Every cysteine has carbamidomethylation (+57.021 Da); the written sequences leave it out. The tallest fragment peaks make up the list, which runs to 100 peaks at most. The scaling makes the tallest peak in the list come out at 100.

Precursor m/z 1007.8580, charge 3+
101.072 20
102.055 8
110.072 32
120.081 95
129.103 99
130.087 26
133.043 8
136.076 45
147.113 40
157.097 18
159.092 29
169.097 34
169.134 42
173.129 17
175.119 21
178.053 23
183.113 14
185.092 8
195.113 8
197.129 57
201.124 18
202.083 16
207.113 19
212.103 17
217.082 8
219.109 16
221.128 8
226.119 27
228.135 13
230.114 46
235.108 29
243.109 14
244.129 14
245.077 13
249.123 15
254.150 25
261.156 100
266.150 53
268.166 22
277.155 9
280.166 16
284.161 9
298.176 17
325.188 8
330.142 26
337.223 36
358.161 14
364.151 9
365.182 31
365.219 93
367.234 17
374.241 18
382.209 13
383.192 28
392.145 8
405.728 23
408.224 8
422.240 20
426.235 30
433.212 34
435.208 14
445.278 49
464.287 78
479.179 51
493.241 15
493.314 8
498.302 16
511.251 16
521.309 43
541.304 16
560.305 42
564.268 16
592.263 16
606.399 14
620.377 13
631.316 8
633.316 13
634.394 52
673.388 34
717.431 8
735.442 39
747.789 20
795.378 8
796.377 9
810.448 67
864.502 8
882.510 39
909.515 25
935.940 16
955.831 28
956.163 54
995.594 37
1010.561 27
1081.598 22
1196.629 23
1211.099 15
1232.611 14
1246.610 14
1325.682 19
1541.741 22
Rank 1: GVPPAVVGITFLSGGQSEEDATVHLDAINK, almost certain, 99%
Chemical formula: C133H213N35O45
Monoisotopic mass: 3020.5455 Da
Error: +2.2 ppm
Matched intensity: 52%
Bonds covered: 19 of 29
Measured neutral mass: 3020.552 Da
Residues whose order the peaks leave open: G1-V2, P4-A5, G8-L12, S13-Q16, S17-E18
Annotation: 147.113 = y1 +K, 261.156 = y2 +N, 374.241 = y3 +I, 445.278 = y4 +A, 560.305 = y5 +D, 673.388 = y6 +L, 810.448 = y7 +H, 405.728 = y7²⁺, 909.515 = y8 +V, 1010.561 = y9 +T, 1081.598 = y10 +A, 541.304 = y10²⁺, 1196.629 = y11 +D, 1325.682 = y12 +E, 1541.741 = y14 +SE, 935.940 = y18²⁺, 955.831 = y28³⁺, 157.097 = b2 +GV, 254.150 = b3 +P, 422.240 = b5 +PA, 521.309 = b6 +V, 620.377 = b7 +V, 130.087 = y1-NH3, 244.129 = y2-NH3, 129.103 = a2, 493.314 = a6, 202.083 = internal SGG, 243.109 = internal GGQ, 266.150 = internal PPA, 268.166 = internal PAV, 330.142 = internal SGGQ, 365.219 = internal VPPA, 367.234 = internal PAVV, 464.287 = internal PPAVV, 101.072 = immonium Q, 102.055 = immonium E, 110.072 = immonium H, 120.081 = immonium F, 956.163 = y28³⁺ isotope

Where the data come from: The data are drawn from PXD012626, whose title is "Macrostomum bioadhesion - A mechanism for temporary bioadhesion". Derived from Macrostomum lignano. Recorded for this sample: strain: DV1; material: tail tissue; extract: deglycosylated. The enzyme used for digestion was trypsin. The instrument in this experiment was Q Exactive; ions were fragmented by HCD.